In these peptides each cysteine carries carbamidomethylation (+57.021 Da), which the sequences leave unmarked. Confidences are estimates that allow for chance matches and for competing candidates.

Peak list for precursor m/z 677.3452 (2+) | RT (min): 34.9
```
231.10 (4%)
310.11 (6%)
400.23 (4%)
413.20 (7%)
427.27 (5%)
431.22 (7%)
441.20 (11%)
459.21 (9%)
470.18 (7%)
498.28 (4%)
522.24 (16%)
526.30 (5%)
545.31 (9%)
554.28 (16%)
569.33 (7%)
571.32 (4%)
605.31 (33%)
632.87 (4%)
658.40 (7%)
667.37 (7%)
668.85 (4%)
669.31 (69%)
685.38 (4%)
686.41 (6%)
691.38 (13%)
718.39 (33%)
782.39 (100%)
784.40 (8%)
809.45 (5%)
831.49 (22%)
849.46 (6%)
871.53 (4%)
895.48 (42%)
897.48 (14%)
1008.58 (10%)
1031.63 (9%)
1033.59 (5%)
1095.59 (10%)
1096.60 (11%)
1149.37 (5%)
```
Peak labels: 782.39 y6; 669.31 y5; 895.48 y7; 718.39 y6-CH4SO; 605.31 y5-CH4SO; 554.28 b5-H2O; 522.24 y4; 1096.60 y9+i; 441.20 b4-H2O; 1095.59 y9; 459.21 b4; 667.37 b6-H2O; 431.22 a4; 231.10 a2; 685.38 b6
Candidate peptides:
* EESLLLFEAM(+15.99)R (prob. 0.99)
Molecular formula: C59H96N14O20S | Precursor error: +8.3 ppm | Share of listed intensity explained: 67% | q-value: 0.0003 | Source protein: Glutamine--tRNA ligase (Qars1, Q8BML9) | Position in protein: 381-391 | Organism: Mus musculus

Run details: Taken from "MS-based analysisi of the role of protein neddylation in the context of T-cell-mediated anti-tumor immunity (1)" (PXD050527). The biological source of the sample is Mus musculus. Sample conditions: extract: SDS-PAGE lane, in-gel tryptic digest. Proteins were proteolysed with trypsin. The data come from timsTOF Pro.